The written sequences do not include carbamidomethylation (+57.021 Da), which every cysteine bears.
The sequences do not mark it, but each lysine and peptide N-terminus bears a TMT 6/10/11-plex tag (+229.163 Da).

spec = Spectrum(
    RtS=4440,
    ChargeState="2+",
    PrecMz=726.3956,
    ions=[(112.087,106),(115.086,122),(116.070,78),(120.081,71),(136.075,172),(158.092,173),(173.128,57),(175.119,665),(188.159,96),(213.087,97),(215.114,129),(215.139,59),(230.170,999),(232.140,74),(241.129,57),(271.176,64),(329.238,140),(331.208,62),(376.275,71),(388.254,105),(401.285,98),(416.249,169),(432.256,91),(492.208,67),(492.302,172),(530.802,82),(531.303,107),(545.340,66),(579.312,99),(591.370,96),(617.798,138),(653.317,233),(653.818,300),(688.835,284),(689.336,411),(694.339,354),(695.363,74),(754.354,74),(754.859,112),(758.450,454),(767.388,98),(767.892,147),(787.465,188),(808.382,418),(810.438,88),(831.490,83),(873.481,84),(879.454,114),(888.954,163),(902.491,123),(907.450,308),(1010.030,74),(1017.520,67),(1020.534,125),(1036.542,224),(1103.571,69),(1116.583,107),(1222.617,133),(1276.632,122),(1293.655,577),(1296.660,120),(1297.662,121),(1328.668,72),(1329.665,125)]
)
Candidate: WYDNVITVGR
ID confidence: confident
Theoretical neutral mass: 1450.7772 Da
Precursor mass error: -0.3 ppm
Intensity explained: 48%
Bonds covered: 9 of 9
Neutral mass: 1450.777 Da
Order taken from the database: none
Matched peaks: 230.17 cleaved tag, 175.12 y1, 758.45 y7, 808.38 b4, 694.34 b3, 907.45 b5, 1036.54 y9, 158.09 y1-17, 136.08 imm(Y), 416.25 b1, 215.11 y2-17, 1020.53 b6, 879.45 a5, 112.09 imm(R-17), 388.25 a1, 579.31 b2, 432.26 y4, 873.48 y8, 232.14 y2, 1103.57 b7-18, 492.21 int(YDNV), 545.34 y5, 331.21 y3

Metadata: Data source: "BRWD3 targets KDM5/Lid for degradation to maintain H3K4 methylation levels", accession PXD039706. Source species: Drosophila melanogaster. Experimental condition: material: embryos; time: 18-24 h after egg laying; extract: anti-HA immunoprecipitation; mixed conditions: BRWD3-HA IP and Oregon-R control IP, 3 replicates each. The peptides come from proteins digested with trypsin. The measurements used Orbitrap Fusion as the mass spectrometer and HCD for fragmentation.